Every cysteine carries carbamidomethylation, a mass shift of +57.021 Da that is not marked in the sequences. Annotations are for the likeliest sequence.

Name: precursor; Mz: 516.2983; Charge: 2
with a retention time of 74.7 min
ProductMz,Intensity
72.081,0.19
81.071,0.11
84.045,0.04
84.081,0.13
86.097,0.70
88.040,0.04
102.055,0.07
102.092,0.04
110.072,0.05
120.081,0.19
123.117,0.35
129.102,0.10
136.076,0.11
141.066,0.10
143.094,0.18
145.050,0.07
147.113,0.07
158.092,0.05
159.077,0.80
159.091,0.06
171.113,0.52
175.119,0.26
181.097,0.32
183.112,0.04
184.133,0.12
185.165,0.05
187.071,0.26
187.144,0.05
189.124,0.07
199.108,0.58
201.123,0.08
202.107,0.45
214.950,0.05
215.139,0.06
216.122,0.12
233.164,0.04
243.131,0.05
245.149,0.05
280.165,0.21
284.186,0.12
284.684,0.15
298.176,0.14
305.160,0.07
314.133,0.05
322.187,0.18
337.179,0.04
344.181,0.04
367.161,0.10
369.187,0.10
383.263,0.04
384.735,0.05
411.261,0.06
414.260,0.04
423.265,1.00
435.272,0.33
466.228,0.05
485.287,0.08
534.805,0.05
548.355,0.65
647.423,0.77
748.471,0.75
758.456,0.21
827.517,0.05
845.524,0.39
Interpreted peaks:
175.119,y1
322.187,y2
435.272,y3
548.355,y4
647.423,y5
748.471,y6
845.524,y7
423.265,y7²⁺
187.071,b2
158.092,y1-NH3
305.160,y2-NH3
827.517,y7-H2O
414.260,y7-H2O²⁺
367.161,b4-H2O
466.228,b5-H2O
88.040,a1
159.077,a2
171.113,PT-CO internal
181.097,PT-H2O internal
183.112,TV-H2O internal
199.108,PT internal
201.123,TV internal
280.165,PTV-H2O internal
298.176,PTV internal
411.261,PTVL internal
72.081,immonium V
86.097,immonium L/I
120.081,immonium F
First choice: DAPTVLLFR, almost certain
Modified residues: none
Theoretical neutral mass: 1030.5811 Da
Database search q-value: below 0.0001
Organism: Ectocarpus siliculosus
Neutral mass: 1030.582 Da
Residues the ladder does not order: D1-A2

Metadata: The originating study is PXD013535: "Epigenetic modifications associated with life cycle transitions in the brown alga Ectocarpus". The sample was sourced from Ectocarpus siliculosus. Sample conditions: strain: Ec32; material: histones from isolated nuclei; extract: acid-extracted histones, SDS-PAGE gel band, protease digest. Enzyme used for proteolysis: trypsin. Instrument = Q Exactive HF-X; fragmentation = HCD.